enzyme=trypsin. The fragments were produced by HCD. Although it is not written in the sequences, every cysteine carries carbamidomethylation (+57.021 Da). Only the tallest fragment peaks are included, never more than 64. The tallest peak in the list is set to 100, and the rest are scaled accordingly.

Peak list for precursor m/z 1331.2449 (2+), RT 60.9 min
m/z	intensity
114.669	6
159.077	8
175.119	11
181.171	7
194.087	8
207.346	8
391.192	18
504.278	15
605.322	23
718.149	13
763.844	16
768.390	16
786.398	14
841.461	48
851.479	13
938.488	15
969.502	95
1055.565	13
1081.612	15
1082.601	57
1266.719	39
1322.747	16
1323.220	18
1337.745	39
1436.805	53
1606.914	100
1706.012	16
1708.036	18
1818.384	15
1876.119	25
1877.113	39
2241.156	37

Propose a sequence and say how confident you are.
#1 SAVELGAGTGLVGIVAALLGAHVTITDR (confidence 0.99)

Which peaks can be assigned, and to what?
  175.119 y1 +R
  391.192 y3 +TD
  504.278 y4 +I
  605.322 y5 +T
  841.461 y7 +HV
  969.502 y9 +GA
  1082.601 y10 +L
  1266.719 y12 +AL
  1337.745 y13 +A
  1436.805 y14 +V
  1606.914 y16 +GI
  1706.012 y17 +V
  1876.119 y19 +GL
  1081.612 y23^2
  159.077 b2 +SA
  786.398 b9
  1055.565 b12 +GLV
  768.390 b9-H2O
  938.488 b11-H2O
  1322.747 p-NH3^2
  1877.113 y19 isotope